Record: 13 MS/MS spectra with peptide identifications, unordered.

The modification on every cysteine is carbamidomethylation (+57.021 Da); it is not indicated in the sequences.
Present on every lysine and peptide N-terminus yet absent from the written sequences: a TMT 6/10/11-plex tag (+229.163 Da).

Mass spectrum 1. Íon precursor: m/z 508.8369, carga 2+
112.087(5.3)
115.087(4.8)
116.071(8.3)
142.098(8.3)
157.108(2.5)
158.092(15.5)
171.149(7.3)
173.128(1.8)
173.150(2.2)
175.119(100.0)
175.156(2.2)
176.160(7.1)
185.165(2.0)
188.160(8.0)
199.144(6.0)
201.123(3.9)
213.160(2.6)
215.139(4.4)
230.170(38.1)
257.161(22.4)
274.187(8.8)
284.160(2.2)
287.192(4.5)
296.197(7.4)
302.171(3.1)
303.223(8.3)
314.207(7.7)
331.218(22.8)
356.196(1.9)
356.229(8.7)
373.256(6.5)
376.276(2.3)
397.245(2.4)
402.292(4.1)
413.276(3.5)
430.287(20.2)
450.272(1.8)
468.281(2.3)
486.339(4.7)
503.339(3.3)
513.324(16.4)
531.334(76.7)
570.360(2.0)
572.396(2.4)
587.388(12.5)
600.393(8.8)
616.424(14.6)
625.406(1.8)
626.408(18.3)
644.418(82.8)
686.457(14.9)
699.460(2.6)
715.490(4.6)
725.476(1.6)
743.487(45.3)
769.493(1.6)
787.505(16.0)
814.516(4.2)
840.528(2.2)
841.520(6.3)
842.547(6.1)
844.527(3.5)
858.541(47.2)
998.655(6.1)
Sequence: TVTIVVR [0.99]
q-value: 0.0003
Peak labels:
y1+: 175.119
y2+: 274.187
y3+: 373.256
y4+: 486.339
y5+: 587.388
y6+: 686.457
b1+: 331.218
b2+: 430.287
b3+: 531.334
b4+: 644.418
b5+: 743.487
b6+: 842.547
y1-H2O+: 157.108
y1-NH3+: 158.092
y2-NH3+: 257.161
y3-NH3+: 356.229
y5-NH3+: 570.360
b3-H2O+: 513.324
b4-H2O+: 626.408
b5-H2O+: 725.476
a1+: 303.223
a2+: 402.292
a3+: 503.339
a4+: 616.424
a5+: 715.490
int(VV-CO): 171.149
int(VT-CO): 173.128
int(IV-CO): 185.165
int(VV): 199.144
int(VT): 201.123
int(IV): 213.160
int(TI): 215.139
int(VTI-H2O): 296.197
int(VTI): 314.207
int(VTIV): 413.276
immonium R-NH3: 112.087
tag ion: 230.170

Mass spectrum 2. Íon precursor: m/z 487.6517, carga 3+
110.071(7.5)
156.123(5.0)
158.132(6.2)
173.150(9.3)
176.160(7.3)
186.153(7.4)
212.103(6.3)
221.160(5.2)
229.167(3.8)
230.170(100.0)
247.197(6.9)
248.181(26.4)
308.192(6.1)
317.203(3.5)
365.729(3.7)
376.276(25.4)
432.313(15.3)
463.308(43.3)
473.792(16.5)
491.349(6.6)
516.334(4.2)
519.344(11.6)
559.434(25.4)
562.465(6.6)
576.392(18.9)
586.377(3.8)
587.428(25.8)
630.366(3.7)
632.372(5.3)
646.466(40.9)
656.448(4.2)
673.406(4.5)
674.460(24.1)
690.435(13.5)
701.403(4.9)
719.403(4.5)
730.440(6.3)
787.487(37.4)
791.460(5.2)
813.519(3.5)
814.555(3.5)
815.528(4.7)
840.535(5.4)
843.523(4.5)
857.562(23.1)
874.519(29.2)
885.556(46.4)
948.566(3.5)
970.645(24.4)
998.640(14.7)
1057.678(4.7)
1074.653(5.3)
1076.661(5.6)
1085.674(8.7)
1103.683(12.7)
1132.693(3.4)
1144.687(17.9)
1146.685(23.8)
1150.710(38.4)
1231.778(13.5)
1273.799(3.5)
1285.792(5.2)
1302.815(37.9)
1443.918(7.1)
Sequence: KSPNLSK [0.99]
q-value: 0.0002
Peak labels:
y1+: 376.276
y2+: 463.308
y3+: 576.392
y4+: 690.435
y5+: 787.487
y6+: 874.519
b1+: 587.428
b2+: 674.460
b4+: 885.556
b5+: 998.640
b6+: 1085.674
y4-NH3+: 673.406
b2-H2O+: 656.448
a1+: 559.434
a2+: 646.466
a4+: 857.562
a5+: 970.645
a6+: 1057.678
tag ion: 230.170

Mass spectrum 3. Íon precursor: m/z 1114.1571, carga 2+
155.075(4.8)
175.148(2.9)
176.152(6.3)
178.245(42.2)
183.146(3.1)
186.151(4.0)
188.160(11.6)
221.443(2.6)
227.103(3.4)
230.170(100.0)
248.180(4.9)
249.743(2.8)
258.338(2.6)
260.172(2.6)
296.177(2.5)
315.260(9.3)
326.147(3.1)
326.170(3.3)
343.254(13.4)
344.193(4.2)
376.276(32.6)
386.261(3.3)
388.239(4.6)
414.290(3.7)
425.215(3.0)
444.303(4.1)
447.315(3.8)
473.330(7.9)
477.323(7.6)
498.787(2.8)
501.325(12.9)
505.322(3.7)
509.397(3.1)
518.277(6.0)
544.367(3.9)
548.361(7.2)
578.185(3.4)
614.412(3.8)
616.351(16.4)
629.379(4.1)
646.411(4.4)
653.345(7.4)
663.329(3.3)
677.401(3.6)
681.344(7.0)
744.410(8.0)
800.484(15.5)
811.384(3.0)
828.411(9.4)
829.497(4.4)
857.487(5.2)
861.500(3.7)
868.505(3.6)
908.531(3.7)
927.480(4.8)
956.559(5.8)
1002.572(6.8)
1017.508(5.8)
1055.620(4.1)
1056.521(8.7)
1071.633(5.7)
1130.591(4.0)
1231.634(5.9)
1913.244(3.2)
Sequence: TGIDQLVVTPISQAQAK [0.99]
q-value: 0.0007
Peak labels:
y1+: 376.276
y2+: 447.315
y4+: 646.411
y6+: 861.500
y8+: 1071.633
b2+: 388.239
b3+: 501.325
b4+: 616.351
b5+: 744.410
b6+: 857.487
b7+: 956.559
b8+: 1055.620
y4-NH3+: 629.379
y11-NH3++: 677.401
a3+: 473.330
a6+: 829.497
tag ion: 230.170

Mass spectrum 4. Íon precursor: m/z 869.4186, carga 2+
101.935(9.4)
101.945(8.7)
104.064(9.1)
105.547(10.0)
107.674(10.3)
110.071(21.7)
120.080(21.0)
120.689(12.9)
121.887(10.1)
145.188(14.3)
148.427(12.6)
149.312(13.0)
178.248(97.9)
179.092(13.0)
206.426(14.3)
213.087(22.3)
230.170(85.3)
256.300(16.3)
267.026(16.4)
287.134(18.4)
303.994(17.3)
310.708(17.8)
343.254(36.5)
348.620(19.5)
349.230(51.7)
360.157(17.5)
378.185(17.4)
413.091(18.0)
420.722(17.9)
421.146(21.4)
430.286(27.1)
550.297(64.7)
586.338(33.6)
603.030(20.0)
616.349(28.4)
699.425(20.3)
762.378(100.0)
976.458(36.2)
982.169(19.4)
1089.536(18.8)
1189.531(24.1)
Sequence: LSADNMDPDFVER [0.90]
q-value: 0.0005
Peak labels:
y4+: 550.297
y6+: 762.378
b1+: 343.254
b2+: 430.286
b4+: 616.349
b7+: 976.458
y2-NH3+: 287.134
int(PDF): 360.157
immonium F: 120.080
tag ion: 230.170

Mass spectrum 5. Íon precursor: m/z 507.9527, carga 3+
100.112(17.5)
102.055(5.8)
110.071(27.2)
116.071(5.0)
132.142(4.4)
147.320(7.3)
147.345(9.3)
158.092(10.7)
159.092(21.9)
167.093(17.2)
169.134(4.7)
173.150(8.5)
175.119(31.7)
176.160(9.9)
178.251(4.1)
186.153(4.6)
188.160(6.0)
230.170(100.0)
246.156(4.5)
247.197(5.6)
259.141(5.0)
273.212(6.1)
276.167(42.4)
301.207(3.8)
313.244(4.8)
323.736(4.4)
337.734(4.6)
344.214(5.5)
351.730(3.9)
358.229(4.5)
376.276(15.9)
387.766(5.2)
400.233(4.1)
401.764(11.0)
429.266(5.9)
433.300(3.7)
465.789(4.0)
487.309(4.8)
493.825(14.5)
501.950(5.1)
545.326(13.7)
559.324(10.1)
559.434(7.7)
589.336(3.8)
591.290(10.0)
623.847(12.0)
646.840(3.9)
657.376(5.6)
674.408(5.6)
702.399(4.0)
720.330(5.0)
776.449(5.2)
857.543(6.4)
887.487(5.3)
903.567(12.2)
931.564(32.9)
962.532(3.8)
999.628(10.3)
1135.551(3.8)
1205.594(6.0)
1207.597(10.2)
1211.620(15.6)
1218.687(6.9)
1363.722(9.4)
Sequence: SKQEWETR [0.99]
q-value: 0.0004
Peak labels:
y1+: 175.119
y2+: 276.167
y4+: 591.290
y5+: 720.330
b2++: 337.734
b3++: 401.764
b4+: 931.564
b5++: 559.324
b6++: 623.847
y1-NH3+: 158.092
y2-NH3+: 259.141
a4+: 903.567
prec-H2O+++: 501.950
immonium E: 102.055
immonium W: 159.092
tag ion: 230.170

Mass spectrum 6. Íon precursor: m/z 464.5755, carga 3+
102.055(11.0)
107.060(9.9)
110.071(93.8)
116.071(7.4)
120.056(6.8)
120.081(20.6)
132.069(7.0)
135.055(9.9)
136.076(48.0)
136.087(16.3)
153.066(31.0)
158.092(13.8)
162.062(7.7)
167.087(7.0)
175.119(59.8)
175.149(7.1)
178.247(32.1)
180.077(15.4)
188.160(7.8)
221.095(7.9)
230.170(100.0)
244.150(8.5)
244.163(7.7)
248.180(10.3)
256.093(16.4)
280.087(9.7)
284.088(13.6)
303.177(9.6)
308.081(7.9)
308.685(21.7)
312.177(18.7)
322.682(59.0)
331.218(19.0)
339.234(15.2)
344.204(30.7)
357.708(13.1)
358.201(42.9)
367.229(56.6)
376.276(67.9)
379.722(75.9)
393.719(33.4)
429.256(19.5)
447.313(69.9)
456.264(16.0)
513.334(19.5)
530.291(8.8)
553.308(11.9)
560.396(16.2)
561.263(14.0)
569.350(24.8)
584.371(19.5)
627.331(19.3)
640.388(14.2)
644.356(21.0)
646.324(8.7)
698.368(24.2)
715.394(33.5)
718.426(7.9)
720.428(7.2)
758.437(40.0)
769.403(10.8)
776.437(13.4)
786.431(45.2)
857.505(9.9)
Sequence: HYSTLEEQR [0.95]
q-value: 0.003
Peak labels:
y1+: 175.119
y2+: 303.177
y4+: 561.263
b1+: 367.229
b2+: 530.291
y1-NH3+: 158.092
a1+: 339.234
immonium E: 102.055
immonium H: 110.071
immonium Y: 136.076
tag ion: 230.170

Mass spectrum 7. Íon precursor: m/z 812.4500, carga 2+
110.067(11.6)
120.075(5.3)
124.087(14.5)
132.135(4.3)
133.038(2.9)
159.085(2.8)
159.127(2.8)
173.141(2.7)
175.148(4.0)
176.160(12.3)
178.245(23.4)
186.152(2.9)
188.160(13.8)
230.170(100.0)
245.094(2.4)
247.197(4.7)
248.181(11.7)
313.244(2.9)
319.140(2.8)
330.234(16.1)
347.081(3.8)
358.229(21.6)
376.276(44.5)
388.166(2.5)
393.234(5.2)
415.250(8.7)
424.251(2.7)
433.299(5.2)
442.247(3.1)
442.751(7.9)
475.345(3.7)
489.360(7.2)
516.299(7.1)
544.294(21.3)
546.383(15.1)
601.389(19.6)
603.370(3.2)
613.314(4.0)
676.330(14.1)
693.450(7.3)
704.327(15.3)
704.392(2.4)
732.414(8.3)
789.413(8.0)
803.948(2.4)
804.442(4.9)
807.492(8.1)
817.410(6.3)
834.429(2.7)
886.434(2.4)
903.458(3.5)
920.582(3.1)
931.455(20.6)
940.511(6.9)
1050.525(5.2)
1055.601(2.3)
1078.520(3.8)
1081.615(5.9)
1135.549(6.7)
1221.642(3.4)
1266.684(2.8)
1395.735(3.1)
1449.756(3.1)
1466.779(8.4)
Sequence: QGECLNFGIK [0.99]
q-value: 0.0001
Peak labels:
y1+: 376.276
y2+: 489.360
y3+: 546.383
y4+: 693.450
y5+: 807.492
y6+: 920.582
y9+: 1266.684
b1+: 358.229
b2+: 415.250
b3+: 544.294
b4+: 704.327
b5+: 817.410
b6+: 931.455
b7+: 1078.520
b8+: 1135.549
a1+: 330.234
a3+: 516.299
a4+: 676.330
a5+: 789.413
a6+: 903.458
a7+: 1050.525
prec-NH3++: 803.948
int(NFG): 319.140
int(CLN): 388.166
tag ion: 230.170

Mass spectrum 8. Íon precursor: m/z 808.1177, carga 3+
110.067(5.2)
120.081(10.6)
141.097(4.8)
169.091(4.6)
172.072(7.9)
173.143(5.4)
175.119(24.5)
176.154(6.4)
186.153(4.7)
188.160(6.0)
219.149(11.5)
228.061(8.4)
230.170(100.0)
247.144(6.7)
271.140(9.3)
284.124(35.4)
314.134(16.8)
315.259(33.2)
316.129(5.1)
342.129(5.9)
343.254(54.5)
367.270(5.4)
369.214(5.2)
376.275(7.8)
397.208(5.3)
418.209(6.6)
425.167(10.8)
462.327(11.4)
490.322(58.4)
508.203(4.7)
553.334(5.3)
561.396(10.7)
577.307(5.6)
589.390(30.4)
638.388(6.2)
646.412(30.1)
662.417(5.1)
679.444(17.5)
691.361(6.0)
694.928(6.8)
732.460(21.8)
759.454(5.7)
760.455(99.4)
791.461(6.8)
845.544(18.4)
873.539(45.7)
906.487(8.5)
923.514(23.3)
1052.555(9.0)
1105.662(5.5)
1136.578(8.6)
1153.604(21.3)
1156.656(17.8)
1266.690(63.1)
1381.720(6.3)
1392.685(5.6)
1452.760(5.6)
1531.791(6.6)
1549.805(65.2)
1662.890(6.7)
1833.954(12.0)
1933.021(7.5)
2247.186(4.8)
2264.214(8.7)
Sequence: LFVGNLPADITEDEFKR [0.99]
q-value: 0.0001
Peak labels:
y1+: 175.119
y3+: 679.444
y5+: 923.514
y6+: 1052.555
y7+: 1153.604
y7++: 577.307
y8+: 1266.690
y9+: 1381.720
y9++: 691.361
y10+: 1452.760
y11+: 1549.805
y12+: 1662.890
y14+: 1833.954
y15+: 1933.021
b1+: 343.254
b2+: 490.322
b3+: 589.390
b4+: 646.412
b5+: 760.455
b6+: 873.539
b9+: 1156.656
y3-NH3+: 662.417
y4-NH3+: 791.461
y5-NH3+: 906.487
y7-NH3+: 1136.578
y11-H2O+: 1531.791
a1+: 315.259
a2+: 462.327
a3+: 561.396
a5+: 732.460
a6+: 845.544
int(GN): 172.072
int(FV-CO): 219.149
int(FV): 247.144
int(VGN): 271.140
int(PAD): 284.124
int(LPAD): 397.208
int(FVGN): 418.209
immonium F: 120.081
tag ion: 230.170

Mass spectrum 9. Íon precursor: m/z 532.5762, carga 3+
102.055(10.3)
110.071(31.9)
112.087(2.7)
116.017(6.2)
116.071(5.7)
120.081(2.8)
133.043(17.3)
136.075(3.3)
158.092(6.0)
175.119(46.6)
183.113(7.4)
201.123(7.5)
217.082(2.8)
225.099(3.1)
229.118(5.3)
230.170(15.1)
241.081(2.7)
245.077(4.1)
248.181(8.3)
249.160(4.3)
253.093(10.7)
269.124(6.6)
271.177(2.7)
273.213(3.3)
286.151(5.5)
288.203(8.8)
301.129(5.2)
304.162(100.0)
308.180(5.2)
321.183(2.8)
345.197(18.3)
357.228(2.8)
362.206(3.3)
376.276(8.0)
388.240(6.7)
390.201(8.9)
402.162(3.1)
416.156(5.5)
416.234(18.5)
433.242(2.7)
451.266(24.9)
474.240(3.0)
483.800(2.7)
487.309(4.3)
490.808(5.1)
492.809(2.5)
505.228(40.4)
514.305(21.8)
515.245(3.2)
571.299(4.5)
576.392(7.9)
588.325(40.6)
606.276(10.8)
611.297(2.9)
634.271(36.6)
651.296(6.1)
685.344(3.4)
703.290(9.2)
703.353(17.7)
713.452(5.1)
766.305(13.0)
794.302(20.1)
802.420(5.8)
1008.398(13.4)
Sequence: CDECVDHYLR [0.99]
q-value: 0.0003
Peak labels:
y1+: 175.119
y2+: 288.203
y3+: 451.266
y4+: 588.325
y5+: 703.353
y6+: 802.420
b1+: 390.201
b2+: 505.228
b3+: 634.271
b4+: 794.302
b6+: 1008.398
y1-NH3+: 158.092
y2-NH3+: 271.177
y4-NH3+: 571.299
y4-NH3++: 286.151
y5-H2O+: 685.344
a1+: 362.206
a3+: 606.276
a4+: 766.305
int(DE-CO): 217.082
int(DH-CO): 225.099
int(DE): 245.077
int(DH): 253.093
int(HY): 301.129
int(DHY): 416.156
immonium E: 102.055
immonium H: 110.071
immonium R-NH3: 112.087
immonium C(cam): 133.043
immonium Y: 136.075
tag ion: 230.170

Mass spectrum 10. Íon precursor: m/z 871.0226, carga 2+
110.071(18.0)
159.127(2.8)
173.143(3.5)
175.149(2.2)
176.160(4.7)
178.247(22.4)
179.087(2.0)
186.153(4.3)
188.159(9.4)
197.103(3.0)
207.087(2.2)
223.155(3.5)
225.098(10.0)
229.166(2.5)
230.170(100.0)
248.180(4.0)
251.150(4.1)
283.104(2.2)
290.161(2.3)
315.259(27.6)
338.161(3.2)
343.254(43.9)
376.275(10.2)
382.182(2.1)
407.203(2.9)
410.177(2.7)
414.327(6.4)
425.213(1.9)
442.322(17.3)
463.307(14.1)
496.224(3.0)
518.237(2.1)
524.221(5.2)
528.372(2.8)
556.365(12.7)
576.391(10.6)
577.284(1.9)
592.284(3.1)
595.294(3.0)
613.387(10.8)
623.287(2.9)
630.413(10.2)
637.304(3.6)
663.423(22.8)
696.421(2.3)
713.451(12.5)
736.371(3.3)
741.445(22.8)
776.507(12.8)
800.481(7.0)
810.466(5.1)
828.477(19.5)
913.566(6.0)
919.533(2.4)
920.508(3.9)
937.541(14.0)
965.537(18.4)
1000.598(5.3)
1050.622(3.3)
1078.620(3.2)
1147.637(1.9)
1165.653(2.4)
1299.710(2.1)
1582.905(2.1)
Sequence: LVNGQSHISLSK [0.99]
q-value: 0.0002
Peak labels:
y1+: 376.275
y2+: 463.307
y3+: 576.391
y4+: 663.423
y5+: 776.507
y6+: 913.566
y7+: 1000.598
y10+: 1299.710
b1+: 343.254
b2+: 442.322
b3+: 556.365
b4+: 613.387
b5+: 741.445
b6+: 828.477
b7+: 965.537
b8+: 1078.620
b9+: 1165.653
b6-H2O+: 810.466
b9-H2O+: 1147.637
a1+: 315.259
a2+: 414.327
a3+: 528.372
a5+: 713.451
a6+: 800.481
a7+: 937.541
a8+: 1050.622
int(SH-CO): 197.103
int(SH-H2O): 207.087
int(HI-CO): 223.155
int(SH): 225.098
int(HI): 251.150
int(GQSH): 410.177
int(SHIS): 425.213
immonium H: 110.071
tag ion: 230.170

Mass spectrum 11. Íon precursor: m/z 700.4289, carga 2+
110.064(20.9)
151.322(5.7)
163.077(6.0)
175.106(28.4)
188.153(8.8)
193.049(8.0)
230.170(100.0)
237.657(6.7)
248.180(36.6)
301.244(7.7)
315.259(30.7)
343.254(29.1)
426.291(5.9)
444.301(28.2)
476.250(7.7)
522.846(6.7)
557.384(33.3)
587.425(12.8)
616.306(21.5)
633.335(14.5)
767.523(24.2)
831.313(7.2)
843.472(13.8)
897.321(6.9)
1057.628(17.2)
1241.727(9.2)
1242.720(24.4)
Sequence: ITLPLPPYTR [0.90]
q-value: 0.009
Peak labels:
y5+: 633.335
y7+: 843.472
b1+: 343.254
b2+: 444.301
b3+: 557.384
b5+: 767.523
y5-NH3+: 616.306
b2-H2O+: 426.291
a1+: 315.259
tag ion: 230.170

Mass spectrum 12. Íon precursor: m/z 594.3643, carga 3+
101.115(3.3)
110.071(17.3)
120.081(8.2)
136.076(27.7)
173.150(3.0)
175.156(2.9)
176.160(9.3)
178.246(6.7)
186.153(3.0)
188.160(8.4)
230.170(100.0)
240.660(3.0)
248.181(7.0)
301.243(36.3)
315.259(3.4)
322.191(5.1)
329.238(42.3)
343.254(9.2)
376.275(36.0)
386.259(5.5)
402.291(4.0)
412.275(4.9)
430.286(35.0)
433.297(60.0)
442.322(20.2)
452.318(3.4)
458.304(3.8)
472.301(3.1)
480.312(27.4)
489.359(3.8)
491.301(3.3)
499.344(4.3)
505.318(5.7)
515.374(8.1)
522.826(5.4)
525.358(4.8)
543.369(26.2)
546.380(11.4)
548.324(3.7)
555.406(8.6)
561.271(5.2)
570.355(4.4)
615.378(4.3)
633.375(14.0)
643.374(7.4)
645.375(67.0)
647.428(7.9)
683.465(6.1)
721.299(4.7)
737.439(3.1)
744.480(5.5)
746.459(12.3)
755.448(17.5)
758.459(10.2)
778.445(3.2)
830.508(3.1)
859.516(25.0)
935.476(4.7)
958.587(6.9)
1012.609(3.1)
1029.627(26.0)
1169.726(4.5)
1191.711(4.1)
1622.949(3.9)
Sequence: KINETFVDK [0.90]
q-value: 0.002
Peak labels:
y1+: 376.275
y2+: 491.301
y4+: 737.439
b4++: 472.301
b5++: 522.826
b6+: 1191.711
immonium F: 120.081
tag ion: 230.170

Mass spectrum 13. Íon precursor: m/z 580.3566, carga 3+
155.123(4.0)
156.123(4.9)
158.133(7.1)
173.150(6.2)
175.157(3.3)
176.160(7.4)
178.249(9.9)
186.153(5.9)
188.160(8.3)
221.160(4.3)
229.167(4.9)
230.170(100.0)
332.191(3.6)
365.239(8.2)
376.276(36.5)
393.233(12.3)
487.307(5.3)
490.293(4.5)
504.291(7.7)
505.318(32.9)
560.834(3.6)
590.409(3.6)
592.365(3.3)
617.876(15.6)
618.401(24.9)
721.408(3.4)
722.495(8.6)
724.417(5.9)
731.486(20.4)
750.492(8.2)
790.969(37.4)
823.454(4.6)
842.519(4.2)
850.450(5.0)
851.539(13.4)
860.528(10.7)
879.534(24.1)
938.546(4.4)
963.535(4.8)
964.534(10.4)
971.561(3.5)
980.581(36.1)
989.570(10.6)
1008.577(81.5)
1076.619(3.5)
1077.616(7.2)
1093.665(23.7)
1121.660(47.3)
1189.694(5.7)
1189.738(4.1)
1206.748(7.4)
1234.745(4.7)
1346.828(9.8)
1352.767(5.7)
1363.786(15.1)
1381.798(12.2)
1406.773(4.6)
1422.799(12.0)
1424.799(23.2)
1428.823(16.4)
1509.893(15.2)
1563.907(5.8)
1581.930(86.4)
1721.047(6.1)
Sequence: YKEELIEK [0.99]
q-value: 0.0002
Peak labels:
y1+: 376.276
y2+: 505.318
y3+: 618.401
y4+: 731.486
y5+: 860.528
y6+: 989.570
y7+: 1346.828
b1+: 393.233
b2+: 750.492
b3+: 879.534
b4+: 1008.577
b5+: 1121.660
b6+: 1234.745
b6++: 617.876
b7+: 1363.786
y2-H2O+: 487.307
y5-H2O+: 842.519
y6-H2O+: 971.561
a1+: 365.239
a2+: 722.495
a3+: 851.539
a4+: 980.581
a5+: 1093.665
a6+: 1206.748
tag ion: 230.170

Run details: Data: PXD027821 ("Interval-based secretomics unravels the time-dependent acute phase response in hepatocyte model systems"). Sampled organism(s): Homo sapiens. Enzyme used for proteolysis: trypsin. Mass spectrometer used: Q Exactive.